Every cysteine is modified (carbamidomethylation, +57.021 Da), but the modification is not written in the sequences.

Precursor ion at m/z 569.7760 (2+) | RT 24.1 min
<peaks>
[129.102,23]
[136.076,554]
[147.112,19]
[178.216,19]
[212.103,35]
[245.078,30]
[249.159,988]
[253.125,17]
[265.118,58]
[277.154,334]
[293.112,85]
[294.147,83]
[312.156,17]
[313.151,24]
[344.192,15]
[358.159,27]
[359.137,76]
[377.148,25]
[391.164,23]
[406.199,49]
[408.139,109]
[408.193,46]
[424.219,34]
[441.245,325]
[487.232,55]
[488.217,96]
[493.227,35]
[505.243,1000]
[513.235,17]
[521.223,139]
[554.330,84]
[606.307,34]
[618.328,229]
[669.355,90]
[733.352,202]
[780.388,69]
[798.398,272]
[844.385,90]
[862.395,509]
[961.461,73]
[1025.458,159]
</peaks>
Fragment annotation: 505.24 is y4; 249.16 is a2; 136.08 is imm. Y; 862.40 is y7; 277.15 is b2; 441.25 is y4-CH4SO; 798.40 is y7-CH4SO; 618.33 is y5; 733.35 is y6; 1025.46 is y8; 521.22 is b4; 408.14 is internal-YED; 488.22 is y4-NH3; 844.39 is y7-H2O; 669.36 is y6-CH4SO; 293.11 is internal-YE; 554.33 is y5-CH4SO; 294.15 is y2; 359.14 is internal-PNM(+15.99); 961.46 is y8-CH4SO; 265.12 is internal-YE-CO; 487.23 is y4-H2O; 406.20 is b3; 408.19 is y3; 212.10 is internal-PN; 493.23 is a4; 245.08 is internal-ED; 358.16 is internal-EDI; 391.16 is y3-NH3; 129.10 is y1-H2O; 147.11 is y1; 513.24 is y8++; 253.13 is y4++; 344.19 is y3-CH4SO
Assignment: LYEDIPNM(+15.99)K - 0.99
Elemental formula: C50H79N11O17S
Monoisotopic mass: 1137.5376 Da
Precursor mass error: -0.1 ppm
Backbone bonds with an ion: 8 of 8
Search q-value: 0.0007
Observed mass: 1137.537 Da
Termini: one end was not made by the enzyme

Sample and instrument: Recorded for this sample: run type: standard; material: synthetic tryptic peptide pool. How were the spectra acquired? On Orbitrap Fusion ETD, using HCD. Material: synthetic peptides.